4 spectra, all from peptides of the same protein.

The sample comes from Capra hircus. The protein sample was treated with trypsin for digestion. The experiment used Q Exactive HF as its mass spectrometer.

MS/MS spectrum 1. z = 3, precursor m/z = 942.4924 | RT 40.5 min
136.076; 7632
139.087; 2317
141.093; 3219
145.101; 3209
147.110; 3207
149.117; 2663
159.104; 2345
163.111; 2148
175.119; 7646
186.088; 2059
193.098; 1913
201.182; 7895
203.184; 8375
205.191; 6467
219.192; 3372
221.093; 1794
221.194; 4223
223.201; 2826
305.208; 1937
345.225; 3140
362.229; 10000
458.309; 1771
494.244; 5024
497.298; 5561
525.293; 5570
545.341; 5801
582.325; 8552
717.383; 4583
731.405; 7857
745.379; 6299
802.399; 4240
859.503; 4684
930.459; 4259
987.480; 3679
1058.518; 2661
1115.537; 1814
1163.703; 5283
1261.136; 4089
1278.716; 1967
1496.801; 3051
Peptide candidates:
1. [iTRAQ8plex]-GYGYGQGAGTLSMDK[iTRAQ8plex]GESLGIR (very high)
Assignments:
136.076,immonium Y
175.119,y1
186.088,int GQ
193.098,int YG-CO
221.093,int YG
345.225,y3
362.229,b1
458.309,y4
497.298,a2
525.293,b2
545.341,y5
582.325,b3
717.383,a4
731.405,y7
745.379,b4
802.399,b5
930.459,b6
987.480,b7
1058.518,b8
1115.537,b9
1163.703,y8
1261.136,b20-NH3^2+
1278.716,y9
1496.801,y11

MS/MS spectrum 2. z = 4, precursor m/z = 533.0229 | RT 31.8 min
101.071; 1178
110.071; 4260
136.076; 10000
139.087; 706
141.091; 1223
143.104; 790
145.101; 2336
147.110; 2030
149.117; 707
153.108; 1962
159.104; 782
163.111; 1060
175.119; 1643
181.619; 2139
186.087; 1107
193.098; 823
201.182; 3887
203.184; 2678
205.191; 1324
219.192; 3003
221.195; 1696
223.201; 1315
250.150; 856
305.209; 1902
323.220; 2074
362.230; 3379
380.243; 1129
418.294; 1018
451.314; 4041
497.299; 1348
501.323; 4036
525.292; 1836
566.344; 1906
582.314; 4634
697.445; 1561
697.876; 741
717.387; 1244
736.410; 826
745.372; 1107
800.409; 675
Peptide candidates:
1. [iTRAQ8plex]-GYGYGQGAGTLSM[Oxidation]DK[iTRAQ8plex] (very high)
Assignments:
101.071,immonium Q
136.076,immonium Y
186.087,int GAG
305.209,intact tag
362.230,b1
451.314,y1
497.299,a2
525.292,b2
566.344,y2
582.314,b3
736.410,y4-CH4SO
745.372,b4
800.409,y4

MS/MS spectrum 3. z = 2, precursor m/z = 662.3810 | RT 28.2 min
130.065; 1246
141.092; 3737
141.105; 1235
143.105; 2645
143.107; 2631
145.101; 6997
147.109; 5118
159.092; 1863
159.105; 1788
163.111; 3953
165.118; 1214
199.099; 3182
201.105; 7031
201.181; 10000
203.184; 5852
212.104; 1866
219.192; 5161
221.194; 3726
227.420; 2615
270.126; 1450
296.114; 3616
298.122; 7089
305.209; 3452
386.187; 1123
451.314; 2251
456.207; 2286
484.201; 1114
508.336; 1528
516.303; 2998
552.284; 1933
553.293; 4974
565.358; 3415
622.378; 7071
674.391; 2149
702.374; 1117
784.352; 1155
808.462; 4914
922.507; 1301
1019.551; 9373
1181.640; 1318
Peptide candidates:
1. [iTRAQ8plex]-PNWGGGK[iTRAQ8plex] (very high)
Assignments:
159.092,immonium W
305.209,intact tag
451.314,y1
508.336,y2
516.303,b2
565.358,y3
622.378,y4
674.391,a3
702.374,b3
808.462,y5
922.507,y6

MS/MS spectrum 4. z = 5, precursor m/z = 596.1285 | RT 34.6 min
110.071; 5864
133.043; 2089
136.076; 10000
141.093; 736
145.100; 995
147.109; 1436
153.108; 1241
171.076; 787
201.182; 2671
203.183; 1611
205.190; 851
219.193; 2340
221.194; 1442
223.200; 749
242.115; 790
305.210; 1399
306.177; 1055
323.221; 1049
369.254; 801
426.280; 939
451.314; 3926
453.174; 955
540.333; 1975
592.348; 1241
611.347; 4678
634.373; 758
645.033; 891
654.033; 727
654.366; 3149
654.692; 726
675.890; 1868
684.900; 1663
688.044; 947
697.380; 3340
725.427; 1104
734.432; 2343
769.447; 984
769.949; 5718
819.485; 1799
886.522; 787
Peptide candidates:
1. [iTRAQ8plex]-K[iTRAQ8plex]NLDSTTVAVHGEEIYC[Carbamidomethyl]K[iTRAQ8plex] (very high)
Assignments:
110.071,immonium H
133.043,immonium C(cam)
136.076,immonium Y
305.210,intact tag
306.177,y2^2+
369.254,b1^2+
426.280,b2^2+
451.314,y1
453.174,int HGEE
540.333,b4^2+
592.348,b11^3+
611.347,y2
634.373,b6^2+
654.366,b13^3+
675.890,b7-H2O^2+
684.900,b7^2+
697.380,b14^3+
725.427,b8-H2O^2+
734.432,b8^2+
769.949,b9^2+
819.485,b10^2+

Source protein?
Cysteine and glycine-rich protein 1 (CSRP1, A0A8C2R4C2).

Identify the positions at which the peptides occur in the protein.
PNWGGGK (49-55), KNLDSTTVAVHGEEIYCK (89-106), GYGYGQGAGTLSMDK (117-131), GYGYGQGAGTLSMDKGESLGIR (117-138).

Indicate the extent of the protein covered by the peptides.
19% of the protein: 47 of 245 residues.